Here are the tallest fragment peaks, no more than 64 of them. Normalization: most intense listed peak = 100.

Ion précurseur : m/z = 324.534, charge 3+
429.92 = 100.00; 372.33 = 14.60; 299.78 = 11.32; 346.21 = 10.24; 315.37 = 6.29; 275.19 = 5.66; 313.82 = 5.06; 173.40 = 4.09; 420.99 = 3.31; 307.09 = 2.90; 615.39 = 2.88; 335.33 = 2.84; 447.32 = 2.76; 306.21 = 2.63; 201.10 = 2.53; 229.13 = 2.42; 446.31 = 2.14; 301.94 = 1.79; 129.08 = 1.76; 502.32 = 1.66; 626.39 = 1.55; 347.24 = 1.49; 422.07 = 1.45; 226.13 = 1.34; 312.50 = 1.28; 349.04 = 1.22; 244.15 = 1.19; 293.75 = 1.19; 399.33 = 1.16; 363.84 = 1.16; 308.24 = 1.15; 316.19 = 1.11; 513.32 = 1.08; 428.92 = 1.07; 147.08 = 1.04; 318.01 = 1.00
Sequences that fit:
1. IDKLGVAGAK (0.99)
Modified residues: none; Explained intensity: 74%; Backbone bonds with an ion: 5 of 9; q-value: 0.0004; Protein's organism: Clostridioides difficile; Stretches of unproven order: L4-V6, G8-K10
Annotation: y3+ 275.19, y4+ 346.21, y7+ 615.39, y8++ 372.33, y9++ 429.92, b2+ 229.13, b6++ 313.82, y7-NH3++ 299.78

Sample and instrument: Sample species: Clostridioides difficile 630. Experimental condition: strain: 630Δerm; material: cells; extract: cytosolic protein fraction; medium: brain heart infusion (BHI) complex medium; time: early stationary phase; internal standard: 15N-labelled cells grown on 15N-CDCM. enzyme=trypsin. The instrument in this experiment was LTQ Orbitrap Velos; ions were fragmented by CID. Fragment m/z values are accurate only to about 0.5.